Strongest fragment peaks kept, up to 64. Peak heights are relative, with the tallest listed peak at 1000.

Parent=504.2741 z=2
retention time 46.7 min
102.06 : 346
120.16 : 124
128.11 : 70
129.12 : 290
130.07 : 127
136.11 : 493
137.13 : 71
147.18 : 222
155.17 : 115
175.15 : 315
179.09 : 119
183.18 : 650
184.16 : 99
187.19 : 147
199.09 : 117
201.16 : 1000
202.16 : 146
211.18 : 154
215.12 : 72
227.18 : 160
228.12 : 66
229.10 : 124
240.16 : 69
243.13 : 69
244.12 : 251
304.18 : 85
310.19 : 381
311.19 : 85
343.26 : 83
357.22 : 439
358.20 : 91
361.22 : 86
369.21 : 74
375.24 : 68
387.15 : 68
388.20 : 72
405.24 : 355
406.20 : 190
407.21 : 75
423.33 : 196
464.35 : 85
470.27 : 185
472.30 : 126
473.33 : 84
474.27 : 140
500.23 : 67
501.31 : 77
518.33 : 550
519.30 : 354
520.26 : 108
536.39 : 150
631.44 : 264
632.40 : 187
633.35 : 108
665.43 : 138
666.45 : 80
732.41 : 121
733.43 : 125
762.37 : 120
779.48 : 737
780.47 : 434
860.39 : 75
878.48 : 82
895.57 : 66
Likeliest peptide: [+42.0106]-SVNELIYK
Probability: 0.85
Modifications: acetylation on the N-terminus
Mass error: +0.1 ppm
Backbone bonds with an ion: 7 of 7
Peak identities:
102.06: a1+
129.12: y1-H2O+
130.07: b1+
136.11: imm. Y
147.18: y1+
201.16: a2+
211.18: b2-H2O+
229.10: b2+
310.19: y2+
343.26: b3+
405.24: y3-H2O+
423.33: y3+
472.30: b4+
536.39: y4+
665.43: y5+
779.48: y6+
780.47: y6+ iso1
860.39: y7-H2O+
878.48: y7+

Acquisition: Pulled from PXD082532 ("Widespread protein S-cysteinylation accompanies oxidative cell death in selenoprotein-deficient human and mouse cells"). Organisms in this study: Homo sapiens and Mus musculus. The study asks whether disrupting selenocysteine metabolism upstream of GPX4 drives oxidative cell death, measuring protein S-cysteinylation. PSTK-knockout human HT-1080 cells and Txnrd1-knockout mouse Pfa1 cells were treated with or without buthionine sulfoximine to deplete glutathione, in the presence of liproxstatin-1, and cysteinylated, NEM-capped and unmodified cysteines were quantified in the same run. Sample conditions: extract: in-gel tryptic digest. Proteolytic enzyme: trypsin. The instrument was Orbitrap Fusion Lumos, and the fragmentation method was HCD. Low-resolution MS/MS; allow 0.5 m/z on fragment masses.